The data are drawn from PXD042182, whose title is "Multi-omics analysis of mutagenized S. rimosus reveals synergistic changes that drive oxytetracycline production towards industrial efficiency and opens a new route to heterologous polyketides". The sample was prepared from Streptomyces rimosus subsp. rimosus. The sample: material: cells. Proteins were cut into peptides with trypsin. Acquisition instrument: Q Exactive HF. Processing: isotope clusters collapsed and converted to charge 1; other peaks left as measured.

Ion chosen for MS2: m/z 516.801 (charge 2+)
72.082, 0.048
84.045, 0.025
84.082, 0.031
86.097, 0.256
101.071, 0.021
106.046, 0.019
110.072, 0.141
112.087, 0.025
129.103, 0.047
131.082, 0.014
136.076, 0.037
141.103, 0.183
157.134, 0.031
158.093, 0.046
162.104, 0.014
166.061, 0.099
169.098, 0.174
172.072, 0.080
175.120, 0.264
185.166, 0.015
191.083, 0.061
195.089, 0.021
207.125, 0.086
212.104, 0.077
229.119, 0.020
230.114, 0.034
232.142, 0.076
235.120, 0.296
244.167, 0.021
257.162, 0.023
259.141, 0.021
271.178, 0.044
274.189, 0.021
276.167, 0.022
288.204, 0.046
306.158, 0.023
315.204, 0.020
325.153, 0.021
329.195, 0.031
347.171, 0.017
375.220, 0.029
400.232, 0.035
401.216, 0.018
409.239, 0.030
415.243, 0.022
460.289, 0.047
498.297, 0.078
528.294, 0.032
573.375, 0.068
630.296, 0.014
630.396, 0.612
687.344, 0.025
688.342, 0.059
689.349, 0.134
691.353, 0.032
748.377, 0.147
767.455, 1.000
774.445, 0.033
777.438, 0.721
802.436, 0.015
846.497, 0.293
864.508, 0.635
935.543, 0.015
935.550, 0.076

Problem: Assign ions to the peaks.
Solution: 175.120 -> y1+ +R, 276.167 -> y2+ +T, 460.289 -> y4+ +AL, 573.375 -> y5+ +L, 630.396 -> y6+ +G, 767.455 -> y7+ +H, 864.508 -> y8+ +P, 935.543 -> y9+ +A, 169.098 -> b2+ +PA, 158.093 -> y1-NH3+, 259.141 -> y2-NH3+, 846.497 -> y8-H2O+, 141.103 -> a2+, 195.089 -> int(HG), 207.125 -> int(PH-CO), 235.120 -> int(PH), 306.158 -> int(APH), 86.097 -> imm. L/I, 110.072 -> imm. H, 112.087 -> imm. R-NH3

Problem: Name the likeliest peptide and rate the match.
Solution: PAPHGLALTR (0.99)

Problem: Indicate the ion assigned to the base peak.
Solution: mz=767.455; ion=y7+; description=the last 7 residues (HGLALTR), charge 1+

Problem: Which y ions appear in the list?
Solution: y1, y2, y4, y5, y6, y7, y8 and y9.

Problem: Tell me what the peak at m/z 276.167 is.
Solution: Ion: y2+. m/z: 276.167. Corresponds to the last 2 residues (TR), charge 1+.